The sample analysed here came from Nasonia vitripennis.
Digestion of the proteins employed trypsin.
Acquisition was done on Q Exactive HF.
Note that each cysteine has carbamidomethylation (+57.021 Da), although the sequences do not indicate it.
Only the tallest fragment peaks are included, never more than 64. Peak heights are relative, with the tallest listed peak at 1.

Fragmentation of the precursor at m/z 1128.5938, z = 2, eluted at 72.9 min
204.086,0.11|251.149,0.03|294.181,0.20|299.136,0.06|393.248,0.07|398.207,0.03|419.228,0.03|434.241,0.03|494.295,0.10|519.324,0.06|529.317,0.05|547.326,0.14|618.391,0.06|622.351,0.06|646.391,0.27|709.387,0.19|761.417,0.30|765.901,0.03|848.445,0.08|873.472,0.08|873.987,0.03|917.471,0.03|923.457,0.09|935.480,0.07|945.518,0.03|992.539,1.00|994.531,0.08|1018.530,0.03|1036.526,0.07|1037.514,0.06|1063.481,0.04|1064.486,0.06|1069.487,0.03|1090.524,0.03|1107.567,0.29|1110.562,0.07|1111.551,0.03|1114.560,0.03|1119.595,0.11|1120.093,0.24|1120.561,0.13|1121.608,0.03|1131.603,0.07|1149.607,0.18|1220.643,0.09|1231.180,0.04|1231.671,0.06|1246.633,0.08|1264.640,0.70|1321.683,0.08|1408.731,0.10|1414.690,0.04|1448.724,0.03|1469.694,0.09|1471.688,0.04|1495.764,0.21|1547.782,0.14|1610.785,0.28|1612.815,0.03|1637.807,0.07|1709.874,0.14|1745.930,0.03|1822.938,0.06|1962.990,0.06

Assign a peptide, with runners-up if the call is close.
KGTFLVDSSTIDPSVSQTVFK
Certainty: 99%

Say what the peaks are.
294.18: y2, 393.25: y3, 494.30: y4, 622.35: y5, 709.39: y6, 992.54: y9, 1107.57: y10, 1220.64: y11, 1321.68: y12, 1408.73: y13, 1495.76: y14, 1610.79: y15, 1709.87: y16, 1822.94: y17, 434.24: b4, 547.33: b5, 646.39: b6, 761.42: b7, 848.45: b8, 935.48: b9, 1036.53: b10, 1149.61: b11, 1264.64: b12, 1448.72: b14, 1547.78: b15, 1962.99: b19, 1090.52: y10-NH3, 529.32: b5-H2O, 917.47: b9-H2O, 1018.53: b10-H2O, 1131.60: b11-H2O, 1246.63: b12-H2O, 923.46: b18-H2O(2+), 519.32: a5, 618.39: a6, 1119.60: p-H2O(2+), 419.23: int. GTFL, 1120.09: p-H2O(2+) isotope

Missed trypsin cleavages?
1 altogether: after K1.

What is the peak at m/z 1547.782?
m/z 1547.782 corresponds to b15, i.e. the first 15 residues (KGTFLVDSSTIDPSV), charge 1+.

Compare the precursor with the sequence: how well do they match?
The theoretical m/z is 1128.5915, which gives an error of +2.0 ppm.